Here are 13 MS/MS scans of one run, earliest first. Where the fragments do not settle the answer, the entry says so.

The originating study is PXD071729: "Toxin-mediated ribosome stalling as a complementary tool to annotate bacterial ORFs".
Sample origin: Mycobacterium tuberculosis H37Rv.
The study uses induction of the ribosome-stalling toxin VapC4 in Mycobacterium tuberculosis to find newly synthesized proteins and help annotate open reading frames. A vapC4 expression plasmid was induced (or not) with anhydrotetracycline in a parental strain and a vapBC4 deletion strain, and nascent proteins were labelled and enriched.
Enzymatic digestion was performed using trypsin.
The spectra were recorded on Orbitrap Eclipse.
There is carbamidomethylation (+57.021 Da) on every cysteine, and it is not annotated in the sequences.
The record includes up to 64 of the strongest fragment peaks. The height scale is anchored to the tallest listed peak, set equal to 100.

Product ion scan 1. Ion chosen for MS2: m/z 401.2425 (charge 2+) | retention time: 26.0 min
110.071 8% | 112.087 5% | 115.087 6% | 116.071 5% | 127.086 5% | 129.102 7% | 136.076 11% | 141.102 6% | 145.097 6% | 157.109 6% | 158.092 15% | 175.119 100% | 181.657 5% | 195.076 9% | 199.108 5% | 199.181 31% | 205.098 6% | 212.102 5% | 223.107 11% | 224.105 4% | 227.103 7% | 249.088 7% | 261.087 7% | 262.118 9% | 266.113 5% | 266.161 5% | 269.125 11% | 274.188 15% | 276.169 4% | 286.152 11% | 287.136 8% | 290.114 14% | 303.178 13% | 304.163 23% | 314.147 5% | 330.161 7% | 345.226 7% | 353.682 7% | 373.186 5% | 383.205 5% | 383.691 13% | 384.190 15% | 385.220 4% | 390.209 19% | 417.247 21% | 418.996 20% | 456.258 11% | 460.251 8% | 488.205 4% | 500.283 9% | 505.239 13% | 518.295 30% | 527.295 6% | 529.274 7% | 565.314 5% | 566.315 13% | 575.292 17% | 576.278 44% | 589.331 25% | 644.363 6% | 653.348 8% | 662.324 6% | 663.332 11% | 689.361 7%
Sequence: RLADAVR as its M+1 isotope, probability 0.95
Mods: none; Share of listed intensity explained: 23%; Bond coverage: 4 of 6; Order not fixed by the main ion series: R1-A3
Marked peaks:
- 175.119: y1
- 274.188: y2
- 158.092: y1-NH3
- 456.258: b4
- 460.251: y4
- 345.226: y3
- 157.109: y1-H2O
- 527.295: b5
- 112.087: immonium R-NH3

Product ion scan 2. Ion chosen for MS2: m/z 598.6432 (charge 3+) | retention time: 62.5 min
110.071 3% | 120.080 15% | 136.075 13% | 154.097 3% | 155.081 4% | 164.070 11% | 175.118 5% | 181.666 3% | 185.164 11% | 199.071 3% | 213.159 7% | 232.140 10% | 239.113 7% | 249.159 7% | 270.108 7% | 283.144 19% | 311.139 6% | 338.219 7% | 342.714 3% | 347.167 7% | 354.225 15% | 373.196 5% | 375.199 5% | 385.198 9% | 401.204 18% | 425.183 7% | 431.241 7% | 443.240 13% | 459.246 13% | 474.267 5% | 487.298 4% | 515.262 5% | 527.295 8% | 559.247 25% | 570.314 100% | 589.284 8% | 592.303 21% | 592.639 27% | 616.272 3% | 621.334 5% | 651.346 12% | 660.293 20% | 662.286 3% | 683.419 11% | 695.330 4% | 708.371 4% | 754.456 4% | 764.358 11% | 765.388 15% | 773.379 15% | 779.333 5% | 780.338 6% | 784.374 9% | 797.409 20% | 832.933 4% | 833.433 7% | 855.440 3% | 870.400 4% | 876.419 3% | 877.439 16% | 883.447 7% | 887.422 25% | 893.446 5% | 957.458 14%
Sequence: QAFGRPSGVQGSFVAER as its M+1 isotope, probability 0.99
Mods: none; Share of listed intensity explained: 27%; Bond coverage: 11 of 16; Order not fixed by the main ion series: G4-G8, A15-E16
Marked peaks:
- 592.639: p-NH3+++
- 592.303: p-H2O+++
- 797.409: y15++
- 401.204: b8++
- 765.388: y7
- 120.080: immonium F
- 784.374: b8-NH3
- 833.433: y16++ 13C
- 347.167: b3
- 883.447: b9-NH3
- 621.334: y5
- 175.118: y1
- 474.267: y4
- 893.446: y8
- 375.199: y3
- 708.371: y6
- 832.933: y16++
- 876.419: y8-NH3

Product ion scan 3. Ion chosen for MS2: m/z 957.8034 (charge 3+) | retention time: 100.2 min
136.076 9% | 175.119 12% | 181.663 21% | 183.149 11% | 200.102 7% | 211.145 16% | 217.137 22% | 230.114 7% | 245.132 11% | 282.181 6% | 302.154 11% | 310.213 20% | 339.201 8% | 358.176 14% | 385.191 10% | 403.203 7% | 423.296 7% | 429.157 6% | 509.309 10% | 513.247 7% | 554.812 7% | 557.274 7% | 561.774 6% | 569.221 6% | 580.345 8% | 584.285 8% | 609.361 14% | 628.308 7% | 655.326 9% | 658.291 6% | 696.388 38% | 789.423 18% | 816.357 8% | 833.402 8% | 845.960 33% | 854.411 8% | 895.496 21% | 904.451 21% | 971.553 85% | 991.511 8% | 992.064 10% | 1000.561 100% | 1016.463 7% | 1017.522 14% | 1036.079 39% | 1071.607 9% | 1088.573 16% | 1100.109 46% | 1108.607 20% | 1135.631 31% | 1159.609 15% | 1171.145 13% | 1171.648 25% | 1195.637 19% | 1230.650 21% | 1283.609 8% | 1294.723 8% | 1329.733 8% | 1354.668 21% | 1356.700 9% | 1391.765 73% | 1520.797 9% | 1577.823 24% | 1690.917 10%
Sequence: GTGGHIVNVSSMAAYAPLQSLSAYCTSK as its M+1 isotope, probability 0.50; else MLQTDEPDDFVLATGRGFTVREFAR, probability 0.10
The fragments do not clearly separate these candidates.
Marked peaks, taking the likeliest candidate:
- 1354.668: y12
- 904.451: b10-H2O
- 136.076: immonium Y
- 991.511: b11-H2O
- 816.357: y7
- 1016.463: y9
- 658.291: y5
- 561.774: b12-H2O++

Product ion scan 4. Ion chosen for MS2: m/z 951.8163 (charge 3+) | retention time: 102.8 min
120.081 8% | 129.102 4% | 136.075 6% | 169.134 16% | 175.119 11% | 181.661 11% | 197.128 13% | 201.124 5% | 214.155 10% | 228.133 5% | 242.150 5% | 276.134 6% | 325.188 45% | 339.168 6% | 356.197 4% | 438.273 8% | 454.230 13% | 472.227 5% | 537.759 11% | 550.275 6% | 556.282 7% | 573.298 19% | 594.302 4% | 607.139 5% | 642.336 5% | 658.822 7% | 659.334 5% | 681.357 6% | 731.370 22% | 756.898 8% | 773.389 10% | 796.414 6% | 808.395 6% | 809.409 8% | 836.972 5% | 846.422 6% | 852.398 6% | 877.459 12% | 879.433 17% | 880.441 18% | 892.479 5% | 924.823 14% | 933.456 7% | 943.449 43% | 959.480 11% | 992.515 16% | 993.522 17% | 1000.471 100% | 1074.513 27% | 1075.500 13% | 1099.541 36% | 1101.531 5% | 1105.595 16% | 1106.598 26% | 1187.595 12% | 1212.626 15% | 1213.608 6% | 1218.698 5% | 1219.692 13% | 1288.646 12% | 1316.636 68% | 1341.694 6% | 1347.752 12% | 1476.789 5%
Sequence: RPSGMLMSVDLEPVQLVGPDGTPTAER as its M+1 isotope, probability 0.99
Mods: none; Share of listed intensity explained: 63%; Bond coverage: 13 of 26; Order not fixed by the main ion series: R1-L6, S8-V9, P13-Q15, P19-D20, G21-T22, P23-E26
Marked peaks:
- 1000.471: y10
- 1316.636: b12
- 325.188: int. PVQ
- 943.449: y9
- 1099.541: y11
- 1074.513: b10
- 731.370: y7
- 573.298: y5
- 169.134: int. PV-CO
- 1212.626: y12
- 454.230: int. EPVQ
- 197.128: int. PV
- 1288.646: a12
- 1187.595: b11
- 877.459: b16++
- 959.480: b9
- 537.759: b10++
- 175.119: y1
- 773.389: b7
- 214.155: int. QL-CO
- 438.273: int. PVQL
- 658.822: b12++
- 550.275: y11++
- 472.227: y9++
- 242.150: int. QL
- 228.133: int. VQ
- 642.336: b6
- 594.302: b11++

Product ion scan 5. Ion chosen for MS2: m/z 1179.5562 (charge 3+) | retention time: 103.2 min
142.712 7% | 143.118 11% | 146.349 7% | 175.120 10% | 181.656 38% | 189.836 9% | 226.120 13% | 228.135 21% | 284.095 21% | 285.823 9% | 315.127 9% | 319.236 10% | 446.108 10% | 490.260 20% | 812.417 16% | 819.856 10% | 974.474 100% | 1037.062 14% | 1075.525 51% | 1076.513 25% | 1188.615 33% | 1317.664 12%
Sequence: AVGMDDEDFAKPQIGVASSWNEITPCNLSLDR as its M+1 isotope, probability 0.60
Marked peaks:
- 974.474: y8
- 1075.525: y9
- 1188.615: y10
- 228.135: b3
- 490.260: y4
- 226.120: int. PQ
- 1317.664: y11
- 143.118: a2
- 175.120: y1

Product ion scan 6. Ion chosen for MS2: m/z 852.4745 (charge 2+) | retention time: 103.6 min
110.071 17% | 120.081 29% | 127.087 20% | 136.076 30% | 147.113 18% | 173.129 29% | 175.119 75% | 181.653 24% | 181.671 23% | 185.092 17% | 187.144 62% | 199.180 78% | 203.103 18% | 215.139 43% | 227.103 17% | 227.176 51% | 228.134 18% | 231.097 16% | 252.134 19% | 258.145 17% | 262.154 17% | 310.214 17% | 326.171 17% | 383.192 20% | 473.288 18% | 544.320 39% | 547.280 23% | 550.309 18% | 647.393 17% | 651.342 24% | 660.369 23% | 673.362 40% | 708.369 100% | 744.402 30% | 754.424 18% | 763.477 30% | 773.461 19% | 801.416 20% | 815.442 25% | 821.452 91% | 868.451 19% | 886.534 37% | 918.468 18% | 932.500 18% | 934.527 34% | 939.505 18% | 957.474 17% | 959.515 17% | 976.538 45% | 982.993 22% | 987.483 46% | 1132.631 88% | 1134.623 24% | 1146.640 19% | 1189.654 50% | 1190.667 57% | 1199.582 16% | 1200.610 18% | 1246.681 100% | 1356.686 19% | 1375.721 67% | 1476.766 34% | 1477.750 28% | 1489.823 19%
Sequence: ILTEGGPTLLGTFVER as its M+1 isotope, probability 0.99
Mods: none; Share of listed intensity explained: 50%; Bond coverage: 10 of 15; Order not fixed by the main ion series: P7-T8, T12-E15
Marked peaks:
- 708.369: y6
- 1246.681: y12
- 821.452: y7
- 1132.631: y10
- 199.180: a2
- 175.119: y1
- 1375.721: y13
- 187.144: int. LT-CO
- 1190.667: y11 13C
- 227.176: b2
- 1189.654: y11
- 215.139: int. LT
- 934.527: y8
- 1476.766: y14
- 120.081: immonium F
- 651.342: y5
- 203.103: int. TE-CO
- 310.214: b3-H2O
- 231.097: int. TE

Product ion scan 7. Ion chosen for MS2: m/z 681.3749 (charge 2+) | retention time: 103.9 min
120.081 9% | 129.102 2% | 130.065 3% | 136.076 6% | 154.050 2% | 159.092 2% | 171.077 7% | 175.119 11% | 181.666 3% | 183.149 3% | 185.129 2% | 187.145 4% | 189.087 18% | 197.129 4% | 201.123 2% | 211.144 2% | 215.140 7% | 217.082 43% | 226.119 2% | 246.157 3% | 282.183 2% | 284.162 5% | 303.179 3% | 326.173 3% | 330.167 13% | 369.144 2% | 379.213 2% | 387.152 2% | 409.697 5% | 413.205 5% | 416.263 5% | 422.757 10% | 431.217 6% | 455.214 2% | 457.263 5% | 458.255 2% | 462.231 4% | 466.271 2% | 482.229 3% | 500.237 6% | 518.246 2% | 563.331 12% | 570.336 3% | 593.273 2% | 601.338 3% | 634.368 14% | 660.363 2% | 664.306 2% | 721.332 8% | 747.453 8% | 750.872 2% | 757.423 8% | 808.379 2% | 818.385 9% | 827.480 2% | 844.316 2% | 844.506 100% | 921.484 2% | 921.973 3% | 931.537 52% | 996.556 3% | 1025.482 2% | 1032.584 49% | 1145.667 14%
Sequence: SELTSPLAFLQR, probability 0.99
Mods: none; Precursor error: +0.1 ppm; Share of listed intensity explained: 78%; Bond coverage: 10 of 11; Order not fixed by the main ion series: S1-E2
Marked peaks:
- 844.506: y7
- 931.537: y8
- 1032.584: y9
- 217.082: b2
- 189.087: a2
- 634.368: y5
- 1145.667: y10
- 330.167: b3
- 563.331: y4
- 175.119: y1
- 422.757: y7++
- 120.081: immonium F
- 747.453: y6
- 215.140: int. LT
- 500.237: b5-H2O
- 431.217: b4
- 413.205: b4-H2O
- 416.263: y3
- 457.263: y8-H2O++
- 197.129: int. LT-H2O
- 187.145: int. LT-CO
- 303.179: y2
- 183.149: int. PL-CO
- 827.480: y7-NH3
- 466.271: y8++
- 282.183: int. PLA
- 211.144: int. PL
- 185.129: int. LA
- 518.246: b5

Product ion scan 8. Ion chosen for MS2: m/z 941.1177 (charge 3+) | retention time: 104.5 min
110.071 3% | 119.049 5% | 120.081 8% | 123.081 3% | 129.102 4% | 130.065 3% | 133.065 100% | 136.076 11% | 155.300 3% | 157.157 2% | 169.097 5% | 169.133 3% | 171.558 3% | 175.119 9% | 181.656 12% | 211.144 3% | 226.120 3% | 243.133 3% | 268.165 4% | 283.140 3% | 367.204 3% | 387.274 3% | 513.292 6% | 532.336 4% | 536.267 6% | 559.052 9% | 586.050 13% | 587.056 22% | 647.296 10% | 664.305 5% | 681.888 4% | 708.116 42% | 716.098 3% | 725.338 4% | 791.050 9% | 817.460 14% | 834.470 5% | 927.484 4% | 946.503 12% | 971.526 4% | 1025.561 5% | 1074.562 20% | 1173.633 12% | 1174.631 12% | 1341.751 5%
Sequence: FFSHQPDLN(+0.98)YDNPAVQEAMIDVIR as its M+1 isotope, probability 0.50; else FFSHQPDLNYDN(+0.98)PAVQEAMIDVIR as its M+1 isotope, probability 0.35; else FFSHQPDLNYDNPAVQEAMIDVIR as its M+2 isotope, probability 0.05
Either deamidation, or the instrument picked a heavier isotope.
Marked peaks, taking the likeliest candidate:
- 1074.562: y9
- 817.460: y7
- 946.503: y8
- 1174.631: y10 13C
- 1173.633: y10
- 136.076: immonium Y
- 647.296: b5
- 175.119: y1
- 120.081: immonium F
- 268.165: int. PAV
- 110.071: immonium H
- 283.140: int. NPA
- 387.274: y3

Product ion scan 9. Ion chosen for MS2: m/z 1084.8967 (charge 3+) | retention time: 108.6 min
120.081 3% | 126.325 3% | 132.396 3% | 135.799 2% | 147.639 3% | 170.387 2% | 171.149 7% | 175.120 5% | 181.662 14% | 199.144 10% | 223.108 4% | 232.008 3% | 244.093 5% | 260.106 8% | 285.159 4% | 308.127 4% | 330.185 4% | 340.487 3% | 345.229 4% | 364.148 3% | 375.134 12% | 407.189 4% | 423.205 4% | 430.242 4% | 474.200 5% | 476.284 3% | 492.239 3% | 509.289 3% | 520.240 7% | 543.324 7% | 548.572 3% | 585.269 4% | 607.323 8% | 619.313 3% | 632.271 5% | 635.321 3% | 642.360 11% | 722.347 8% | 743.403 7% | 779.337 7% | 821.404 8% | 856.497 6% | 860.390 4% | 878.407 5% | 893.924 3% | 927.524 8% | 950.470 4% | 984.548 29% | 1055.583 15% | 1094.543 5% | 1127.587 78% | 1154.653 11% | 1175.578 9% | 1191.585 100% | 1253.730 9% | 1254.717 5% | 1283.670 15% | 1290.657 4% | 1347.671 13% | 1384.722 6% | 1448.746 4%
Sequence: SYGVQPDLVIGHSM(+15.99)GEVAAAVVAGALTPAEGLR as its M+1 isotope, probability 0.85
Mods: oxidation on M14; Share of listed intensity explained: 22%; Bond coverage: 12 of 32; Order not fixed by the main ion series: S1-G3, Q5-A20, P28-E30, G31-L32
Marked peaks:
- 984.548: y10
- 1055.583: y11
- 642.360: y6
- 1154.653: y12
- 1253.730: y13
- 927.524: y9
- 743.403: y7
- 856.497: y8
- 175.120: y1
- 223.108: a2
- 407.189: b4
- 345.229: y3
- 308.127: b3
- 285.159: int. GVQ

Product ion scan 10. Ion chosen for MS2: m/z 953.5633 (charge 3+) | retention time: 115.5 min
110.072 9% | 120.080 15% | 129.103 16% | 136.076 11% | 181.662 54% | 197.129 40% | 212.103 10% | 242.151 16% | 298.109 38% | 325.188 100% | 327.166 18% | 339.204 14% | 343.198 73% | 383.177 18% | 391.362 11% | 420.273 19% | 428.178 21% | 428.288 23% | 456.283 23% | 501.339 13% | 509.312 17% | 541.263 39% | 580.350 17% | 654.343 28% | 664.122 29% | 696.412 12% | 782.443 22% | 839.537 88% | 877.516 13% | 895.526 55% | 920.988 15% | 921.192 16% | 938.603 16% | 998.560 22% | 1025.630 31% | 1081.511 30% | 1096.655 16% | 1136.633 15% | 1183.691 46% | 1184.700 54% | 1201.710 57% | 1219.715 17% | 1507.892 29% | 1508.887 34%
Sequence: LTQLPDTNIIKLPNISASVPQLVAAIK as its M+1 isotope, probability 0.90
Mods: none; Share of listed intensity explained: 67%; Bond coverage: 8 of 26; Order not fixed by the main ion series: L1-Q3, P5-L12, P13-I15, S16-A17, P20-L22, V23-K27
Marked peaks:
- 325.188: b3-H2O
- 839.537: y8
- 343.198: b3
- 1201.710: y23++
- 1184.700: y12 13C
- 1183.691: y12
- 197.129: b2-H2O
- 541.263: int. PDTNI
- 1508.887: y15 13C
- 1025.630: y10
- 1507.892: y15
- 654.343: int. PDTNII
- 456.283: b4
- 428.288: a4
- 428.178: int. PDTN
- 420.273: y8++
- 580.350: int. PQLVAA
- 1219.715: b11-H2O
- 509.312: int. PQLVA
- 242.151: int. QL
- 938.603: y9
- 129.103: y1-H2O
- 339.204: int. QLP
- 501.339: y5
- 212.103: int. PN

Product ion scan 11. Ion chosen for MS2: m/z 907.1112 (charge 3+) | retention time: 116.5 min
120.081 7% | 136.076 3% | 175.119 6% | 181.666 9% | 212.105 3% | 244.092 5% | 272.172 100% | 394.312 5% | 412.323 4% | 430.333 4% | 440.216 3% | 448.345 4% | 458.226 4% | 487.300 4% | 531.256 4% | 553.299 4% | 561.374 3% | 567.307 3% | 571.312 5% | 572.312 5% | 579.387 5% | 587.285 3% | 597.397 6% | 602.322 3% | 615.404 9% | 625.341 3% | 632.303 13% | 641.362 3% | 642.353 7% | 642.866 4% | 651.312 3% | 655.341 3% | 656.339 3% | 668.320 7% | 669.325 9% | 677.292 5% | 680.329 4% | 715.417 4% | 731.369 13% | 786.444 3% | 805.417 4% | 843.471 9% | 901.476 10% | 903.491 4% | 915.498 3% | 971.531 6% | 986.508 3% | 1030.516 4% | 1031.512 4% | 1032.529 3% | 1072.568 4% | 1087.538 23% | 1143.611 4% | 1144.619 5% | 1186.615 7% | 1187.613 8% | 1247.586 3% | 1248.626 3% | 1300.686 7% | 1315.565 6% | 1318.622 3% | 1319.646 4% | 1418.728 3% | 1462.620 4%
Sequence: VPVEADDGTWDEFIATGAGALDAVAAR as its M+2 isotope, probability 0.90
Mods: none; Share of listed intensity explained: 14%; Bond coverage: 9 of 26; Order not fixed by the main ion series: V1-I14, G17-A18, A23-A26
Marked peaks:
- 843.471: y9
- 120.081: immonium F
- 971.531: y11
- 175.119: y1
- 1144.619: y13 13C
- 572.312: y13++
- 1072.568: y12
- 1143.611: y13
- 487.300: y5
- 715.417: y7
- 786.444: y8
- 602.322: y6

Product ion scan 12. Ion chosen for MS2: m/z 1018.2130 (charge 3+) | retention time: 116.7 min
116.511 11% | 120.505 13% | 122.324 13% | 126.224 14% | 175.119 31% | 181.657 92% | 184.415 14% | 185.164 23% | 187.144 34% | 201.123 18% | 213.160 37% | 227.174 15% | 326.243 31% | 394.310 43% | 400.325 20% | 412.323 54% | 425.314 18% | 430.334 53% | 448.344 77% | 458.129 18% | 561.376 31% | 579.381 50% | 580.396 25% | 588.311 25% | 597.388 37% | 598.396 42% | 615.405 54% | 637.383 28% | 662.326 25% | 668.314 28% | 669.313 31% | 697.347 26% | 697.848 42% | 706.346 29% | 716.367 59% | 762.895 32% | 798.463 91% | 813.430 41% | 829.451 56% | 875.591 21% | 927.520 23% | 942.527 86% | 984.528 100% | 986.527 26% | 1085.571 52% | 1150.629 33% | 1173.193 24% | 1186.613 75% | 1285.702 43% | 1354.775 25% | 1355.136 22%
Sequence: IVLVDSDAPLDDSALAAVVTTGEPQVLWR as its M+2 isotope, probability 0.90
Mods: none; Share of listed intensity explained: 30%; Bond coverage: 11 of 28; Order not fixed by the main ion series: I1-V2, D5-A8, P9-V18, P24-W28
Marked peaks:
- 984.528: y8
- 798.463: y6
- 1186.613: y10
- 1085.571: y9
- 1285.702: y11
- 813.430: b8
- 213.160: b2
- 326.243: b3
- 175.119: y1
- 927.520: y7
- 185.164: a2
- 425.314: b4

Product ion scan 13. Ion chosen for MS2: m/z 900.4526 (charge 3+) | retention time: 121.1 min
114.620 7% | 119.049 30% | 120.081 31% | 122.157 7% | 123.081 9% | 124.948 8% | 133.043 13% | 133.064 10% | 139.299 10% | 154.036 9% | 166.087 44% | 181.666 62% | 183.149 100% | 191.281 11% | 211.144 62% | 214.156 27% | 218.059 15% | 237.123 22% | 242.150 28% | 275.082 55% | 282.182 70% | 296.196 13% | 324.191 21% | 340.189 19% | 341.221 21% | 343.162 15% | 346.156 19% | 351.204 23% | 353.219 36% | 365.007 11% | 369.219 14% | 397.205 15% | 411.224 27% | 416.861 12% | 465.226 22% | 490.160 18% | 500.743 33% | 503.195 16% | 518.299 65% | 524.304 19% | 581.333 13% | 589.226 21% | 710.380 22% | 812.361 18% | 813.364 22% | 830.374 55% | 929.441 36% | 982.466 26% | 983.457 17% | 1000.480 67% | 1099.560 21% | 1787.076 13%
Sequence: QIVMGDADVAVCGGVEGPIEALPIAAF, probability 0.90
Mods: only the fixed ones; Precursor error: +0.5 ppm; Share of listed intensity explained: 52%; Bond coverage: 8 of 26; Order not fixed by the main ion series: Q1-I2, M4-D8, V11-L22, P23-A25
Marked peaks:
- 282.182: int. ALP
- 1000.480: b10
- 518.299: y5
- 830.374: b8
- 275.082: int. CGG
- 166.087: y1
- 353.219: int. PIAA
- 929.441: b9
- 120.081: immonium F
- 242.150: b2
- 411.224: int. PIEA
- 214.156: a2
- 982.466: b10-H2O
- 237.123: y2
- 324.191: b3-NH3
- 341.221: b3
- 340.189: int. PIE
- 812.361: b8-H2O
- 983.457: b10-NH3
- 343.162: int. GGVE
- 133.043: immonium C(cam)